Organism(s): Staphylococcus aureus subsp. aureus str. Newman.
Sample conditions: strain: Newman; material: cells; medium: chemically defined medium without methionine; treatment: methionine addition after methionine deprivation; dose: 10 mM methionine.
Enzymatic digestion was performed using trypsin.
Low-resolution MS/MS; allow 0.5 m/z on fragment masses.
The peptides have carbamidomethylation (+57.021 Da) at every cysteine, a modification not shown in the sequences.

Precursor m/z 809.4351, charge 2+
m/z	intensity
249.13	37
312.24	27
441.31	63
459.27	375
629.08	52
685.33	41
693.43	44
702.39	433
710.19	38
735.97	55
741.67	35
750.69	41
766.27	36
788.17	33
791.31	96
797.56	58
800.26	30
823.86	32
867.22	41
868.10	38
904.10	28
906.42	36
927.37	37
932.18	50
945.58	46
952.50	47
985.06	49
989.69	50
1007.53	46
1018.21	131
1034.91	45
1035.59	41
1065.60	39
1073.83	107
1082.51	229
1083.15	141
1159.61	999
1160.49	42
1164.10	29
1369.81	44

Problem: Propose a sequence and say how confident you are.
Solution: DVPQIIWHGLPLTE
Confidence: 99%
Close rivals: -

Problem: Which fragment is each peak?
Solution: {"y2": 249.13, "b3": 312.24, "y4-H2O": 441.31, "y4": 459.27, "y12-H2O++": 693.43, "y12++": 702.39, "b13++": 735.97, "y8": 952.50, "b8": 989.69, "y9": 1065.60, "b10": 1159.61, "b10 iso1": 1160.49, "b12": 1369.81}